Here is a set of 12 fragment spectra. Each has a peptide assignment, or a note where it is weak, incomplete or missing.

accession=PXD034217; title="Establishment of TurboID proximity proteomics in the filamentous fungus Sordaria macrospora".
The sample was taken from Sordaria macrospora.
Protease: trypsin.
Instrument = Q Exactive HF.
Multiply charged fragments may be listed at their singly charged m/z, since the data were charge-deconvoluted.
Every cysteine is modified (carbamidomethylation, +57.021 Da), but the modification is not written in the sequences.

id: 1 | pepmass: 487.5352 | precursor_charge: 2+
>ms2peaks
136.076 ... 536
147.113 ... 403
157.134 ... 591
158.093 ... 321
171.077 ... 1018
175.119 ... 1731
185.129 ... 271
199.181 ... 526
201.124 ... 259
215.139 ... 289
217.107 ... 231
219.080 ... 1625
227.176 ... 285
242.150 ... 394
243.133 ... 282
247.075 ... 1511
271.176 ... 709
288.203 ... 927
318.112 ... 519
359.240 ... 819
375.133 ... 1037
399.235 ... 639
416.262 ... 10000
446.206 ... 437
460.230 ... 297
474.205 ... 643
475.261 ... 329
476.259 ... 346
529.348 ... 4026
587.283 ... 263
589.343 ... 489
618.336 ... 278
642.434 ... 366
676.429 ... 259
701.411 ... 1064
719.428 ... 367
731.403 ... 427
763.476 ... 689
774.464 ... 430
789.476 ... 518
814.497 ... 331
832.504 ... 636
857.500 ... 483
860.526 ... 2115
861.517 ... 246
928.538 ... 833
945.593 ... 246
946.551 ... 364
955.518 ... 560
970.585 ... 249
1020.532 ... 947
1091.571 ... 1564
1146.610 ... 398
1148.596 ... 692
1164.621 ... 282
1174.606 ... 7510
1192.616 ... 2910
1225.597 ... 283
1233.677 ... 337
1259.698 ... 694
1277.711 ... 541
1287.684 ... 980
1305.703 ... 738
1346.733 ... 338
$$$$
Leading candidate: no peptide assigned

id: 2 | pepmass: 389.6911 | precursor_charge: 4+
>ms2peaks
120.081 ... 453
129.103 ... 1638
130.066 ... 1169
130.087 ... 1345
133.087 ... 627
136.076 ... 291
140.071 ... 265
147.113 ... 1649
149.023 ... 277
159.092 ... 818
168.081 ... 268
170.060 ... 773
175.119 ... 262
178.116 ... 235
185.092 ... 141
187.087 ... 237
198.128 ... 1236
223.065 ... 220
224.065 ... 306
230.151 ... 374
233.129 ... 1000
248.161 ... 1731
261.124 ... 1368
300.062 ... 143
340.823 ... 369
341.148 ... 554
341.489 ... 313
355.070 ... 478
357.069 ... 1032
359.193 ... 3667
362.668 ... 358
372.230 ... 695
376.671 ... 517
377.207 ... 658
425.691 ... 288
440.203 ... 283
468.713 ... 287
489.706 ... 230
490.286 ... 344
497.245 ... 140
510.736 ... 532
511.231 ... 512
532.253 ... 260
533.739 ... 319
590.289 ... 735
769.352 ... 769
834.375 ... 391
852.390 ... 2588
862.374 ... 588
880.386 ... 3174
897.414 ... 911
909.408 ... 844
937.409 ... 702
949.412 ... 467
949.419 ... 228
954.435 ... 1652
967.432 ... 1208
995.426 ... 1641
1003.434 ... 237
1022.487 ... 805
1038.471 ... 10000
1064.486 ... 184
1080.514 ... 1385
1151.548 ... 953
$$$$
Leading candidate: no peptide assigned

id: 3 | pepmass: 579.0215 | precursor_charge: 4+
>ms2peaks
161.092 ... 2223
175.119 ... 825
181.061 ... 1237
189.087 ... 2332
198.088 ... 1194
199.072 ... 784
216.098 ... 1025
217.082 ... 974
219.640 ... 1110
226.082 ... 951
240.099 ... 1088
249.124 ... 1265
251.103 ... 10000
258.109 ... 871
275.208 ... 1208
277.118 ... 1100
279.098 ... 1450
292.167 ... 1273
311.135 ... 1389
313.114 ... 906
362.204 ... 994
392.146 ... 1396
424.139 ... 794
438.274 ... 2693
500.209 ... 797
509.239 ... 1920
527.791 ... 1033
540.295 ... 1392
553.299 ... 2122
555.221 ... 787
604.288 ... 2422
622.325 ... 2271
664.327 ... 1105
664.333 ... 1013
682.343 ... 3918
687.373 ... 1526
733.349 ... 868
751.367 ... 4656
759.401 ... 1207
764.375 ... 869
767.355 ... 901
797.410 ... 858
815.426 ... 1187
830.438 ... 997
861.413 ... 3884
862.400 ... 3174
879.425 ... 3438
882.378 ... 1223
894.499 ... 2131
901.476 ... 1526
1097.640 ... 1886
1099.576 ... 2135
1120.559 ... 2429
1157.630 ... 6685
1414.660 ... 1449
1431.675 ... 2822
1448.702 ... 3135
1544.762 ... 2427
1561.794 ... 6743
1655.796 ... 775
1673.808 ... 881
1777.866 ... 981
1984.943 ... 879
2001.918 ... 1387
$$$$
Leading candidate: unidentified

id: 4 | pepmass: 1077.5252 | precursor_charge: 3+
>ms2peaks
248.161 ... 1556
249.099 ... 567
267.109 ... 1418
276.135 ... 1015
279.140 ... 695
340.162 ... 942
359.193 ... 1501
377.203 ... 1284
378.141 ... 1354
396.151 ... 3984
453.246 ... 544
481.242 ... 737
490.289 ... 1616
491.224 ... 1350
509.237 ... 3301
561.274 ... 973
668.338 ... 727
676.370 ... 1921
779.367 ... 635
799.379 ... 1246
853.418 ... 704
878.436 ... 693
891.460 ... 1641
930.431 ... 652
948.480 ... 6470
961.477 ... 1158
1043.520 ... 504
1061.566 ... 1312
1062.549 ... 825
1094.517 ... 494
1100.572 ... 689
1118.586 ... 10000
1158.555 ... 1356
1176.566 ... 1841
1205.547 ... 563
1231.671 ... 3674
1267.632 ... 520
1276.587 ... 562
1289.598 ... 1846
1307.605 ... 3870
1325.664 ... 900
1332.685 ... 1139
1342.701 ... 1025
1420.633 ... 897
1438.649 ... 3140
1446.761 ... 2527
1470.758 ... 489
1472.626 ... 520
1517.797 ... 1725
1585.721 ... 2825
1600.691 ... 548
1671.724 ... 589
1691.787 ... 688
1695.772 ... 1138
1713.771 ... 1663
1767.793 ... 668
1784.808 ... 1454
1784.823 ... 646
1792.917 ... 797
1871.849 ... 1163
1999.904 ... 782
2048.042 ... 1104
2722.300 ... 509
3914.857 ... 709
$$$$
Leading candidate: not identified

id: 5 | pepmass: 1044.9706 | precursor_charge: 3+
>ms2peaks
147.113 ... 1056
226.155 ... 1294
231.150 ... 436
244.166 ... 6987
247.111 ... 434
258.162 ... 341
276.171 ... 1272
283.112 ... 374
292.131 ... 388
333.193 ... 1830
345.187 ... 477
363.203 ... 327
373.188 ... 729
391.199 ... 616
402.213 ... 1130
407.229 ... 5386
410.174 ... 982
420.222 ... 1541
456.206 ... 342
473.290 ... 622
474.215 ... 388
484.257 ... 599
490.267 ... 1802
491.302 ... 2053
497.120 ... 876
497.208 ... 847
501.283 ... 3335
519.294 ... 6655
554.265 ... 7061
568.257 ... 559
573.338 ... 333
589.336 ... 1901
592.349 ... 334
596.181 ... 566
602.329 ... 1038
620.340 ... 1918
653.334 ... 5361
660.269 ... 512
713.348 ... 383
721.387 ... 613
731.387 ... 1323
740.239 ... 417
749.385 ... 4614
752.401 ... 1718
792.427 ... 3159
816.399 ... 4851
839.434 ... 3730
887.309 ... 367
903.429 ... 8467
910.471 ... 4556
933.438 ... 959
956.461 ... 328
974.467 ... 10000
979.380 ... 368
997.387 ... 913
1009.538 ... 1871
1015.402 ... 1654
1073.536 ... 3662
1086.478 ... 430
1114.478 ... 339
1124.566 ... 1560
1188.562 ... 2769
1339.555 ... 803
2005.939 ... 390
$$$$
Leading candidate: no confident match

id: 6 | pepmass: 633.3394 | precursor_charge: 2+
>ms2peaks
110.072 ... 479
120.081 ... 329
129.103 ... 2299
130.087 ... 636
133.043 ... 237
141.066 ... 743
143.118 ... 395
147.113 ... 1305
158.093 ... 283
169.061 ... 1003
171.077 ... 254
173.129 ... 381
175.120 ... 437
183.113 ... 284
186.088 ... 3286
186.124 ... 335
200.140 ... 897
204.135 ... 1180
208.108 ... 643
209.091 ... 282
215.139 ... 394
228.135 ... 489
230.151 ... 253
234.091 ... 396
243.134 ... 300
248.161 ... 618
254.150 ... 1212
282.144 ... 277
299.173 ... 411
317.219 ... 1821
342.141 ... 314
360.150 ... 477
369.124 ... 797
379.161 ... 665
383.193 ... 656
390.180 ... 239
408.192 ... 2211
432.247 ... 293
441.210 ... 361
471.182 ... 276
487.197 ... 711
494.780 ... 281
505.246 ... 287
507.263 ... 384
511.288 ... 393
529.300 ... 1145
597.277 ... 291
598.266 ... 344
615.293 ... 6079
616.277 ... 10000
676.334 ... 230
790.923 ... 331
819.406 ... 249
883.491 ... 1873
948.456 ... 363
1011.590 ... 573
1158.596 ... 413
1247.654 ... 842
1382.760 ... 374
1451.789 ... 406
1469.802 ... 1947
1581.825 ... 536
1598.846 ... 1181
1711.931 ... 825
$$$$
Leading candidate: no peptide assigned

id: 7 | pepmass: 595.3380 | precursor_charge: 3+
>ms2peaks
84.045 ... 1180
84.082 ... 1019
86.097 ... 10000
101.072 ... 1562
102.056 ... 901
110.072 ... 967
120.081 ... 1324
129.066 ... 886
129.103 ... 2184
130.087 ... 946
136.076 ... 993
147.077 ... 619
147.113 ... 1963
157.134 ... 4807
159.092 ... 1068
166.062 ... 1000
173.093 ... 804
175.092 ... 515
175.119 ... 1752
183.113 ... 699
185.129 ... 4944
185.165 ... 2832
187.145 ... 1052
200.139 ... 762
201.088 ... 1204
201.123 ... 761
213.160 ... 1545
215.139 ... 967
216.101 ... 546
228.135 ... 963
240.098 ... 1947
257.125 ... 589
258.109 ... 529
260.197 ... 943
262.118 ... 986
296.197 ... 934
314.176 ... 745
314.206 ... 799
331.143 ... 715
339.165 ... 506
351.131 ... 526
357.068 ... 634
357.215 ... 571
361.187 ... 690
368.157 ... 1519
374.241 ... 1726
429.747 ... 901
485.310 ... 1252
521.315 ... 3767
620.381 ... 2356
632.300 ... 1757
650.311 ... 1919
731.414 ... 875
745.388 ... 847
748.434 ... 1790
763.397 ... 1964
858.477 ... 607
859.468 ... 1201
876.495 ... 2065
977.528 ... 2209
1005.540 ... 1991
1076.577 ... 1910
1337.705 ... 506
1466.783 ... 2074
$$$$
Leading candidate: no reliable match

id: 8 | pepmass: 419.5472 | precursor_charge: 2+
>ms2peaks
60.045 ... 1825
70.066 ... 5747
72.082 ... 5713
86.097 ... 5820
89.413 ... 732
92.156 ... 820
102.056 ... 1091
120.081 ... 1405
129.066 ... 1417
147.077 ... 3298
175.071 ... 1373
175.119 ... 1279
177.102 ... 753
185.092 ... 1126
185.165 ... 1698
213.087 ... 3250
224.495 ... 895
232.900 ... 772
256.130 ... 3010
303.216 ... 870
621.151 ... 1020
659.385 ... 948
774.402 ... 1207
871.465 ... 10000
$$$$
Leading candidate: no reliable match

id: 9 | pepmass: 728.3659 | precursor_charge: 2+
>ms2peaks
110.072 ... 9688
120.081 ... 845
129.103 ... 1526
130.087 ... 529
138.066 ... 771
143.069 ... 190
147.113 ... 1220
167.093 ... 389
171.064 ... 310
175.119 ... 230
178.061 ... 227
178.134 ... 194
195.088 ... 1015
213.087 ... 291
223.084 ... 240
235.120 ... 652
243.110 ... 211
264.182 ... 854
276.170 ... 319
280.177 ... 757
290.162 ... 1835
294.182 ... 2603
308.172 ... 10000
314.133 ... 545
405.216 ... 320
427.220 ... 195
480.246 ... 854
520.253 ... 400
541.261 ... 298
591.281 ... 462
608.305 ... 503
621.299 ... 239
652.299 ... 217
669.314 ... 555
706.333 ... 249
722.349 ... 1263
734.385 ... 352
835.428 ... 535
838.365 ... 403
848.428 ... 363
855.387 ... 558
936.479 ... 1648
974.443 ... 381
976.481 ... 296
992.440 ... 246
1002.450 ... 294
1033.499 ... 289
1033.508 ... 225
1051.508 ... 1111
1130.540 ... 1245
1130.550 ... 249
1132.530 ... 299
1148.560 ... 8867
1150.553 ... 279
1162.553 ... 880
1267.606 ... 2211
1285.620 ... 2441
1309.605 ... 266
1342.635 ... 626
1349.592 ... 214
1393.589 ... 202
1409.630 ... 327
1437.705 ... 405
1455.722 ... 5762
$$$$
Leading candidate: unknown

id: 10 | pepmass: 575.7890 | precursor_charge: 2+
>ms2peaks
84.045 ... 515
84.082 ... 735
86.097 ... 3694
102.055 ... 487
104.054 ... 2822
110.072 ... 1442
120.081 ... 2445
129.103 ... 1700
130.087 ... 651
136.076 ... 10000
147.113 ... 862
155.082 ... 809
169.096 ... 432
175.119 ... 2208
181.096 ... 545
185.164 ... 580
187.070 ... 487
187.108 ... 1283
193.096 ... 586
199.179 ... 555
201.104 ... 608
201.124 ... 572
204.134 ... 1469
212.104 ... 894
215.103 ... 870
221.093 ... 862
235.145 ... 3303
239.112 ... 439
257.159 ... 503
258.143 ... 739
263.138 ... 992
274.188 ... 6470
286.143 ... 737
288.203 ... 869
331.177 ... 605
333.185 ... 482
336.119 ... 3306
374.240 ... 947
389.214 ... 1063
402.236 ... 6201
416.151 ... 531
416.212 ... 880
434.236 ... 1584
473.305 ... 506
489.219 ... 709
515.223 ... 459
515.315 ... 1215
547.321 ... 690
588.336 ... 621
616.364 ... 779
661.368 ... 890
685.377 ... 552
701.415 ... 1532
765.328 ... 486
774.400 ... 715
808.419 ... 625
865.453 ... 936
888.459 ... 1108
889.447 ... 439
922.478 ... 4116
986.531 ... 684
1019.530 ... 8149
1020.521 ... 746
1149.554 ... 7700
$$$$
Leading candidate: VYNWDVVQK
Confidence: 0.85
Other contenders: anything else - 0.15
Ions assigned: 84.05 imm Q-17; 84.08 imm K-17; 129.10 y1-18; 130.09 y1-17; 136.08 imm Y; 147.11 y1; 235.15 a2; 257.16 y2-18; 258.14 y2-17; 263.14 b2; 374.24 y3; 473.31 y4; 515.22 int(NWDV); 588.34 y5; 888.46 y7

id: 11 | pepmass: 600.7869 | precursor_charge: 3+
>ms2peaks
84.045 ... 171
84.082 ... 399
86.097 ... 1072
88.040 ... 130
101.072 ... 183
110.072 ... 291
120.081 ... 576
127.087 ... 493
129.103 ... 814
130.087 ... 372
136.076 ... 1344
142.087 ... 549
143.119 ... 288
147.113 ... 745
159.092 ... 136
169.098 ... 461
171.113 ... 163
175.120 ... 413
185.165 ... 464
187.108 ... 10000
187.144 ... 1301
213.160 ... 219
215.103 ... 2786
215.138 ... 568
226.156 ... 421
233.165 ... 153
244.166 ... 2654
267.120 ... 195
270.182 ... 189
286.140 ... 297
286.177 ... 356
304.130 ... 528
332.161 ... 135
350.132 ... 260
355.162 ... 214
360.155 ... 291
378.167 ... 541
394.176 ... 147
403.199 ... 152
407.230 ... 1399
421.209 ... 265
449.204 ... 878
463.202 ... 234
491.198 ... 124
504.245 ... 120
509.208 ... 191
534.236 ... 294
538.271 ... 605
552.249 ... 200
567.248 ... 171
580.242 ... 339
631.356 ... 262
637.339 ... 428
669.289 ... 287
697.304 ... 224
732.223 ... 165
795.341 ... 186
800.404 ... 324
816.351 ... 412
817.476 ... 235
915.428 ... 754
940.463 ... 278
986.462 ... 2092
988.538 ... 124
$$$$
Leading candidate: no reliable match

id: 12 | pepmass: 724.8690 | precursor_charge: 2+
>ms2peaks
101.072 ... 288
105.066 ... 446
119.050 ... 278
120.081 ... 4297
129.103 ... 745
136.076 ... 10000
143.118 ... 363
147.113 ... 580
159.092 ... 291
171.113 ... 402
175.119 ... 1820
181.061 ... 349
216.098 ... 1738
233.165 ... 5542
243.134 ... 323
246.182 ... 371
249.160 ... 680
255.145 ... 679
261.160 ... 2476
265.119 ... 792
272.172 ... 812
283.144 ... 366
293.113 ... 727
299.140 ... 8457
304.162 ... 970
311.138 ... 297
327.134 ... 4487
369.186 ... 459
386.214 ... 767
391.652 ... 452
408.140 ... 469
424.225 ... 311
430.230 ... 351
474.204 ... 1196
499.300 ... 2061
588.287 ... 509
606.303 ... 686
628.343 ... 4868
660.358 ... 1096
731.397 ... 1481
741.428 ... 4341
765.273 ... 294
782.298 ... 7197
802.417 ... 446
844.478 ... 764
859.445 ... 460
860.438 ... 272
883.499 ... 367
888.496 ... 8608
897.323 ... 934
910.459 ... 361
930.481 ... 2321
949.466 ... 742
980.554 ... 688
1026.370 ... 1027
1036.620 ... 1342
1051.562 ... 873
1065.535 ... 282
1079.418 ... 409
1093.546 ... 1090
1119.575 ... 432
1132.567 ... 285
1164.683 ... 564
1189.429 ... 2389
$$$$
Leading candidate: not identified